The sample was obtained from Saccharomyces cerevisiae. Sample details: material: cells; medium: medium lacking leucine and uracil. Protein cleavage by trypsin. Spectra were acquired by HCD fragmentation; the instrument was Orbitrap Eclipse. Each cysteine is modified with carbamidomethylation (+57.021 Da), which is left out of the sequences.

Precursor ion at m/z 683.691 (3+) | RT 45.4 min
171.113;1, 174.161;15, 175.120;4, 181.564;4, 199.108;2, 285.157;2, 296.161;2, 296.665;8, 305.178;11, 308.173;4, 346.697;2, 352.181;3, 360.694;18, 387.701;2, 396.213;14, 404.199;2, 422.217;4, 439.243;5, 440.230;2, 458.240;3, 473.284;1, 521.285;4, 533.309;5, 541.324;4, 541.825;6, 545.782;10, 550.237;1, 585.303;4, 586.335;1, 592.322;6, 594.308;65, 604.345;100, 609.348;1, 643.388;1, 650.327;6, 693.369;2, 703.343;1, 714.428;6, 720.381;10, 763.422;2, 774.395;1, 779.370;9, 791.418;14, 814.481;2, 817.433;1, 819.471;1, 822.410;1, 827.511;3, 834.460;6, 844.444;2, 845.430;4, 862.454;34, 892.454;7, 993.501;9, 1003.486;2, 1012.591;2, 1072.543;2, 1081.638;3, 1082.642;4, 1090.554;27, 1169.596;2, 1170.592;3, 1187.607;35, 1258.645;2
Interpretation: HK[Acetyl]NK[Acetyl]QAAPPTLEEFQAR
Est. probability: 85%
Also possible: nothing close
Modifications: acetylation on K2 and acetylation on K4; Calculated mass: 2048.0439 Da; Backbone bonds with an ion: 13 of 16; Protein's organism: Saccharomyces cerevisiae; Observed mass: 2048.051 Da
Ions assigned:
171.113;1 internal-PT-28, 174.161;15 none, 175.120;4 y1, 181.564;4 none, 199.108;2 internal-PT, 285.157;2 internal-K[Acetyl]N, 296.161;2 internal-PPT, 296.665;8 b4^2, 305.178;11 none, 308.173;4 b2, 346.697;2 none, 352.181;3 b5-17^2, 360.694;18 b5^2, 387.701;2 b6-17^2, 396.213;14 b6^2, 404.199;2 none, 422.217;4 b3, 439.243;5 none, 440.230;2 none, 458.240;3 none, 473.284;1 none, 521.285;4 y4, 533.309;5 none, 541.324;4 none, 541.825;6 none, 545.782;10 y9^2, 550.237;1 none, 585.303;4 y10-18^2, 586.335;1 none, 592.322;6 b4, 594.308;65 y10^2, 604.345;100 none, 609.348;1 none, 643.388;1 none, 650.327;6 y5, 693.369;2 none, 703.343;1 none, 714.428;6 none, 720.381;10 b5, 763.422;2 a6, 774.395;1 b6-17, 779.370;9 y6, 791.418;14 b6, 814.481;2 none, 817.433;1 none, 819.471;1 none, 822.410;1 none, 827.511;3 none, 834.460;6 a7, 844.444;2 b7-18, 845.430;4 b7-17, 862.454;34 b7, 892.454;7 y7, 993.501;9 y8, 1003.486;2 none, 1012.591;2 none, 1072.543;2 y9-18, 1081.638;3 none, 1082.642;4 none, 1090.554;27 y9, 1169.596;2 y10-18, 1170.592;3 y10-17, 1187.607;35 y10, 1258.645;2 y11